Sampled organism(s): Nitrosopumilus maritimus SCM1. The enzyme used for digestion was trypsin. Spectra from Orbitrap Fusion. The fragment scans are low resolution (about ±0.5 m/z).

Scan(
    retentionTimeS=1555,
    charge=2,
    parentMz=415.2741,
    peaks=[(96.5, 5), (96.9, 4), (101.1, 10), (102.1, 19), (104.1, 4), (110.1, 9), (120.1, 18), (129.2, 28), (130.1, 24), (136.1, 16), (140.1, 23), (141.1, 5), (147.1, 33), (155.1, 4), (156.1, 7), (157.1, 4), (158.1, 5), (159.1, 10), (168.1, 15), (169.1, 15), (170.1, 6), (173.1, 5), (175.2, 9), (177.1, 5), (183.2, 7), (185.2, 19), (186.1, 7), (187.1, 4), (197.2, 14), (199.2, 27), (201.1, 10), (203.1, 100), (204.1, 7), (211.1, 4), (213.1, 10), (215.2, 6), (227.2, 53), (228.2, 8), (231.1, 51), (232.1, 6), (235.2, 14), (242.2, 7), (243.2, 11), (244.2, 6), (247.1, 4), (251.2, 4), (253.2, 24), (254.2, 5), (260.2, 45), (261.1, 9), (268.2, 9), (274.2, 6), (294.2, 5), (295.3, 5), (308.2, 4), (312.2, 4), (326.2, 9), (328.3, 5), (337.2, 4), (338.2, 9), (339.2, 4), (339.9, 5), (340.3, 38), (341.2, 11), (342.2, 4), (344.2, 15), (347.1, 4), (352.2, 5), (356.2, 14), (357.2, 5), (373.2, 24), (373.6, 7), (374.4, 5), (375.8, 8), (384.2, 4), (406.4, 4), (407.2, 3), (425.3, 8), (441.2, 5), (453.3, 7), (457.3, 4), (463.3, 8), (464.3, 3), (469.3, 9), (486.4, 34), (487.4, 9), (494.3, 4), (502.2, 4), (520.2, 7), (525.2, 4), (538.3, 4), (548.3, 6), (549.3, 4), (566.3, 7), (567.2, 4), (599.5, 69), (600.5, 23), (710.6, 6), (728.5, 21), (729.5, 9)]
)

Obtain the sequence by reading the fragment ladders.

Precursor (2+) at m/z 415.2741: neutral mass 828.534 Da.

Starting from water plus a proton (19.018), the y series reads from the C-terminus:
y1 147.1: +128.1 = K/Q
y2 260.2: +113.1 = L/I
y3 373.2: +113.0 = L/I
y4 486.4: +113.2 = L/I
y5 599.5: +113.1 = L/I
y6 728.5: +129.0 = E
Step from the last y ion to MH+: 101.0 = T

b ladder from the N-terminus, baseline proton = 1.007:
b2 231.1: +230.1 = maybe D + D, or E + T, or M + V; order not shown
b3 344.2: +113.1 = L/I
b4 457.3: +113.1 = L/I
Subtract the last b ion from the whole peptide (MH+, less water): 354.2 = a gap (residues unknown)

Peptide match TEILLIK; calc. mass 828.532 Da. Caveat: nothing in these steps tells L from I or K from Q.

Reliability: 0.99
What each peak is: 129.2 y1-H2O+ | 147.1 y1+ | 203.1 a2+ | 213.1 b2-H2O+ | 231.1 b2+ | 243.2 y2-NH3+ | 260.2 y2+ | 326.2 b3-H2O+ | 344.2 b3+ | 373.2 y3+ | 457.3 b4+ | 486.4 y4+ | 487.4 y4+ iso1 | 599.5 y5+ | 600.5 y5+ iso1 | 710.6 y6-H2O+ | 728.5 y6+ | 729.5 y6+ iso1